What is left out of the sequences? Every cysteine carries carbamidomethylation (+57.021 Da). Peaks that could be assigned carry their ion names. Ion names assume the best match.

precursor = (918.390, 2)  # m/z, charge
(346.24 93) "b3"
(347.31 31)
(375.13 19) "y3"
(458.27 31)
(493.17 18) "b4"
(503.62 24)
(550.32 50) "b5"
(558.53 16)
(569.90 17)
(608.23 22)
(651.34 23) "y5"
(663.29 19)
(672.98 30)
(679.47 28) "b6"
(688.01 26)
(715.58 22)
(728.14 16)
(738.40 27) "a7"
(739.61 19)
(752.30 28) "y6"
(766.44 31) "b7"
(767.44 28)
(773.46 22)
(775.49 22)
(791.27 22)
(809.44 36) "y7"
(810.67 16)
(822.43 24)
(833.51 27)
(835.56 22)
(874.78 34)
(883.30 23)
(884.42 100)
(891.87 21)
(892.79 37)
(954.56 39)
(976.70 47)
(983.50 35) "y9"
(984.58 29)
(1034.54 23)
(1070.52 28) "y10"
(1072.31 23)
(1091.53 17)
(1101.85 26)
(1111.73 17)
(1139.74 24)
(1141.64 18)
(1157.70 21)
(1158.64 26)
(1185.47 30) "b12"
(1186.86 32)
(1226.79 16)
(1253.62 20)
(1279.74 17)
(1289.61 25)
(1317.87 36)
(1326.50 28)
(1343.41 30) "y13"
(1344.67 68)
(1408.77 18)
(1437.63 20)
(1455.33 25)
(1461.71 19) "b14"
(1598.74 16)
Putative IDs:
#1 [Formyl]-FAVFGESSSSGTEM[Oxidation]NNK, highly likely
Modifications: formylation on the N-terminus and oxidation on M14; Molecular formula: C76H114N20O31S; Share of listed intensity explained: 27%; Bond coverage: 10 of 16; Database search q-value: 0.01; Source protein: Tubulin polymerization promoting protein family member 2 (TPPP2, A0A8D0QLY7)

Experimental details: Sample source (organism): Sus scrofa domesticus. The study characterises the proteomes of boar epididymal spermatozoa, ejaculated spermatozoa and seminal plasma to identify seminal plasma proteins bound to ejaculated sperm. Pooled samples from several boars were separated by SDS-PAGE into 20 gel bands each, and each band was analysed by nanoLC-MS/MS, in technical triplicate for the sperm samples. The sample: strain: Pietrain; material: ejaculated spermatozoa; health: mature fertile; fraction: gel band 16; extract: SDS extraction, SDS-PAGE in-gel tryptic digest. Enzyme: trypsin. Which instrument and fragmentation? LTQ Orbitrap Velos and CID. Fragment tolerance: 0.5 m/z.